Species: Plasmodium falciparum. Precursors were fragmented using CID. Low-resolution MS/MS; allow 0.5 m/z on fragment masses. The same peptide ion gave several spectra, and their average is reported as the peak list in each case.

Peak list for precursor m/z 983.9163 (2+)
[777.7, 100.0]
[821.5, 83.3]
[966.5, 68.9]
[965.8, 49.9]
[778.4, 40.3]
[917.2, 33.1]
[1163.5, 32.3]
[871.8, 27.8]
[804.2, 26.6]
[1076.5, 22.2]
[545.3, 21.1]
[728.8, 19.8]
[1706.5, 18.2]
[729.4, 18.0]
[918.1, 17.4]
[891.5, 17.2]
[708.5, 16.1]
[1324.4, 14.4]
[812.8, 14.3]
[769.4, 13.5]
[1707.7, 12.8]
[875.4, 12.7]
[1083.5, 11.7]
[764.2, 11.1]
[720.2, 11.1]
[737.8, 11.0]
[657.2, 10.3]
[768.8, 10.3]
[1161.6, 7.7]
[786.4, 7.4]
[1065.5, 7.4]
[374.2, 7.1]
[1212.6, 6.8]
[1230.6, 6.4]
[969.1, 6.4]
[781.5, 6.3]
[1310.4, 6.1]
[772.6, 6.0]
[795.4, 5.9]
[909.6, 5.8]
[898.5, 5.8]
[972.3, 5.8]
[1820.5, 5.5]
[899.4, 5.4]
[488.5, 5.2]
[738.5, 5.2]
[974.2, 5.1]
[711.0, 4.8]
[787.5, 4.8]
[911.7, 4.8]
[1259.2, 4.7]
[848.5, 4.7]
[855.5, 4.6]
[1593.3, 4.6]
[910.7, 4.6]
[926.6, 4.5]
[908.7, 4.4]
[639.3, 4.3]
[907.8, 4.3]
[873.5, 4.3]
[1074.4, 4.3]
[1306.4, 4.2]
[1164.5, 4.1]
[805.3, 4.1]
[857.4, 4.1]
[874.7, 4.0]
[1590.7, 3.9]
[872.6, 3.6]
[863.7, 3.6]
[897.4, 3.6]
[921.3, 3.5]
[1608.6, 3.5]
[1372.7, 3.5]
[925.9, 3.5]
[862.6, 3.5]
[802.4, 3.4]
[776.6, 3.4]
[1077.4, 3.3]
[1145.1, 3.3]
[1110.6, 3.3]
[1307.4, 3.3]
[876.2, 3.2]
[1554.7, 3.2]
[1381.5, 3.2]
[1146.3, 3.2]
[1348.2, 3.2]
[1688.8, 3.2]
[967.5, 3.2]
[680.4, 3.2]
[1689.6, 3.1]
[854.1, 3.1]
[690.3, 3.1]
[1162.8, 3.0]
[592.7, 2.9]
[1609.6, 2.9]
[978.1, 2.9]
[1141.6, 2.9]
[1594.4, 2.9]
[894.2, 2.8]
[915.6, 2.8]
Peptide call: Q[-17.0265]LTSPM[+15.9949]FSS[+79.9663]NSYGNINK 85%; Q[-17.0265]LTSPM[+15.9949]FSSNS[+79.9663]YGNINK 10%
Positional isomers that this scan does not fully resolve.
Molecular formula: C81H124N21O32PS | Matched intensity: 52%
Identified fragments for the first candidate: 777.7 y13 2+; 821.5 y14 2+; 1163.5 y10; 871.8 y15 2+; 804.2 b7; 1076.5 y9; 545.3 y5; 728.8 y13-H3PO4 2+; 1706.5 b15; 729.4 y12 2+; 891.5 b8; 708.5 y6; 1324.4 b12-H3PO4; 1707.7 b15 isotope; 657.2 b6; 768.8 y13-H2O 2+; 1161.6 b11-H3PO4; 786.4 b7-H2O; 1065.5 y10-H3PO4; 374.2 y3; 1212.6 y11-H3PO4; 795.4 y7; 488.5 y4; 639.3 b6-H2O; 873.5 b8-H2O; 1074.4 b10-H3PO4; 1164.5 y10 isotope; 805.3 b7 isotope; 1608.6 b15-H3PO4; 1077.4 y9 isotope; 1554.7 y13; 1381.5 b13-H3PO4; 1688.8 b15-H2O; 690.3 y6-H2O; 1162.8 b11-H3PO4 isotope; 1609.6 b15-H3PO4 isotope